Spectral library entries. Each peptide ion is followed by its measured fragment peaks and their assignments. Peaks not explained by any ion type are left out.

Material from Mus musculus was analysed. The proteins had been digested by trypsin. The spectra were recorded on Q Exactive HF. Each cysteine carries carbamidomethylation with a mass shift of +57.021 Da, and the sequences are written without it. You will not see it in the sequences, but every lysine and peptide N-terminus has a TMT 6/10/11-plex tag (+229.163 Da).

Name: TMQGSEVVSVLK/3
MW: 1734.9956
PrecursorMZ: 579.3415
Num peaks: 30
101.071 3 imm(Q)
102.056 13 imm(E)
159.113 10 VS-CO internal
169.097 3 VS-H2O internal
187.108 7 VS internal
199.072 10 SE-H2O internal
217.083 3 SE internal
230.171 100 intact tag
331.219 9 b1
376.276 56 y1
434.264 2 a2
444.247 1 b2-H2O
462.259 22 b2
489.361 80 y2
562.324 3 a3
588.430 18 y3
590.317 18 b3
647.340 24 b4
675.461 40 y4
706.379 9 a5
716.361 19 b5-H2O
734.373 26 b5
774.529 10 y5
835.420 30 a6
845.405 8 b6-H2O
863.415 95 b6
873.593 1 y6
934.486 7 a7
962.484 23 b7
1130.574 10 b9-H2O
Match confidence: 99%

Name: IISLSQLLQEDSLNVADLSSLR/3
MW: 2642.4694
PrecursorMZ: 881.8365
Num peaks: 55
101.072 22 imm(Q)
102.056 5 imm(E)
112.088 3 imm(R-NH3)
158.093 9 y1-NH3
173.129 8 IS-CO internal
175.119 39 y1
183.113 6 IS-H2O internal
186.124 6 NV-CO internal
198.088 6 SQ-H2O internal
201.124 12 IS internal
214.119 8 NV internal
216.099 10 SQ internal
228.135 5 LN internal
229.118 3 DL internal
230.171 44 intact tag
242.150 9 QL internal
258.109 7 QE internal
271.177 7 y2-NH3
286.140 3 VAD internal
288.203 8 y2
315.167 3 SLN internal
315.259 12 a1
343.255 28 b1
358.210 5 y3-NH3
375.235 11 y3
428.345 5 a2
456.339 39 b2
462.267 18 y4
525.362 18 b3-H2O
543.372 57 b3
557.342 4 y5-H2O
575.353 77 y5
628.460 8 a4
638.445 12 b4-H2O
656.457 47 b4
690.378 18 y6
725.477 35 b5-H2O
743.488 39 b5
761.416 31 y7
843.554 15 a6
853.537 39 b6-H2O
860.482 15 y8
871.547 100 b6
956.638 3 a7
957.504 7 y9-NH3
974.530 32 y9
984.631 51 b7
1087.610 10 y10
1097.715 17 b8
1174.647 18 y11
1289.670 16 y12
1400.698 5 y13-H2O
1418.719 13 y13
1529.752 6 y14-NH3
1546.773 4 y14
Match confidence: 99%

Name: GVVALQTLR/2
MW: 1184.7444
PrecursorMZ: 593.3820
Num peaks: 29
101.072 8 imm(Q)
112.087 5 imm(R-NH3)
158.093 10 y1-NH3
175.119 32 y1
230.171 100 intact tag
259.196 2 a1
270.181 2 VVA internal
271.176 6 y2-NH3
287.192 13 b1
288.203 4 y2
358.265 11 a2
372.224 2 y3-NH3
386.260 15 b2
389.252 2 y3
457.333 5 a3
485.329 22 b3
500.284 2 y4-NH3
517.312 1 y4
528.373 2 a4
556.367 54 b4
630.397 3 y5
641.454 3 a5
669.451 20 b5
701.432 6 y6
769.513 2 a6
797.509 9 b6
800.502 7 y7
880.552 1 b7-H2O
899.561 3 y8
Match confidence: 99%